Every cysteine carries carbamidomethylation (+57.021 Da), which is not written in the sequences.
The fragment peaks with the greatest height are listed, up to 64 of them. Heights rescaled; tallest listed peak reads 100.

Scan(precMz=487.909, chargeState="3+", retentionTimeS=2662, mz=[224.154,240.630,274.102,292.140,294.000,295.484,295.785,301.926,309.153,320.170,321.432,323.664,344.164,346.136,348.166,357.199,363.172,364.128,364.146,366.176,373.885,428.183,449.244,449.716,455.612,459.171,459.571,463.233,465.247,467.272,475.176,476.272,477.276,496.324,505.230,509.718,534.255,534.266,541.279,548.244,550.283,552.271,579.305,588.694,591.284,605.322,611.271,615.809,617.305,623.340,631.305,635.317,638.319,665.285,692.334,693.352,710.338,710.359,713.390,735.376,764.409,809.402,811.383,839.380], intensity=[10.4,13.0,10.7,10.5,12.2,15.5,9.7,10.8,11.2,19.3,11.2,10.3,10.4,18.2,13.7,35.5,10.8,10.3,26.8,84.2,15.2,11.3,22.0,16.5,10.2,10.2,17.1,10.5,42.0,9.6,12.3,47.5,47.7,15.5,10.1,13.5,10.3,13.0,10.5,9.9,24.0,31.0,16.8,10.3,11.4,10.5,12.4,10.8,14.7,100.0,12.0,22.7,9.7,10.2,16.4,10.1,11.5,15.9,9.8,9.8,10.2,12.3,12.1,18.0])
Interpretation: DLHVSTGEFTDLK
Probability: 0.99
PTMs: none
Matched intensity: 43%
Cleavages seen: 8 of 12
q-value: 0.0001
Protein match: Centromere/kinetochore protein zw10 homolog (ZW10, O43264)
Position in protein: 84-96
Stretches of unproven order: D1-L2, T10-K13
Peak identities:
476.272  y4
623.340  y5
809.402  y7
617.305  y11^2+
366.176  b3
465.247  b4
552.271  b5
710.338  b7
839.380  b8
605.322  y5-H2O
348.166  b3-H2O
534.266  b5-H2O
635.317  b6-H2O
692.334  b7-H2O
346.136  internal FTD-H2O
364.146  internal FTD

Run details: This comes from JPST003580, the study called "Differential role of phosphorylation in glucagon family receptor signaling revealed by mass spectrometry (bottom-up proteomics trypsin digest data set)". The analysed material came from Homo sapiens. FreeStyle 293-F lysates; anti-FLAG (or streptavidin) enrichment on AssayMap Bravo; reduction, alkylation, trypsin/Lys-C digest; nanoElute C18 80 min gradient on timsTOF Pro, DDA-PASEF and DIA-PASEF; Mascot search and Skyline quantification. Sample conditions: strain: FreeStyle 293-F; material: cells; treatment: GIP (1-42); dose: 1 µM; time: 10 min. Peptides were generated by digestion with trypsin.